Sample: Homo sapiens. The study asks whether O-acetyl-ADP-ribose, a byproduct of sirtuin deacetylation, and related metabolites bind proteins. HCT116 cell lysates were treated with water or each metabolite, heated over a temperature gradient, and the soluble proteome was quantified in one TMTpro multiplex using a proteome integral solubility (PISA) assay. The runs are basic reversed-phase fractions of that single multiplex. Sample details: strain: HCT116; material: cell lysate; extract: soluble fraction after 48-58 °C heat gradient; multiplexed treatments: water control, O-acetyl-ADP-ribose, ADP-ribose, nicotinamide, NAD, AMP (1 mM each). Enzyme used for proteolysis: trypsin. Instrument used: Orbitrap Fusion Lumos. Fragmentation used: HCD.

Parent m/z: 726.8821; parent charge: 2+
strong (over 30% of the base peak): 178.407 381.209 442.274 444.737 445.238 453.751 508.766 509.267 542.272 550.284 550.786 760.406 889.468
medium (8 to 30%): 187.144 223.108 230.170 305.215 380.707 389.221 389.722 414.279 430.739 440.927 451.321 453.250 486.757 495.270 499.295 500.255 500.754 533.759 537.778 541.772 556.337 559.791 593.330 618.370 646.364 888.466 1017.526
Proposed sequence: (tmtpro)-HGFNQQTLGF (near certain, 99%)
Modifications: a TMTpro tag on the N-terminus
Formula: C60[13C]7H98N16[15N]2O18
Calculated monoisotopic mass: 1451.7482 Da
Mass error: +1.0 ppm
Bonds covered: 7 of 9
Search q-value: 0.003
Taxon: Homo sapiens
Specificity: one end was not made by the enzyme
Matched peaks: 444.737 b5++ | 550.284 b7-H2O++ | 442.274 b1 | 760.406 b4 | 508.766 b6++ | 646.364 b3 | 888.466 b5 | 499.295 b2 | 500.255 b6-NH3++ | 223.108 y2 | 305.215 whole tag | 618.370 a3 | 414.279 a1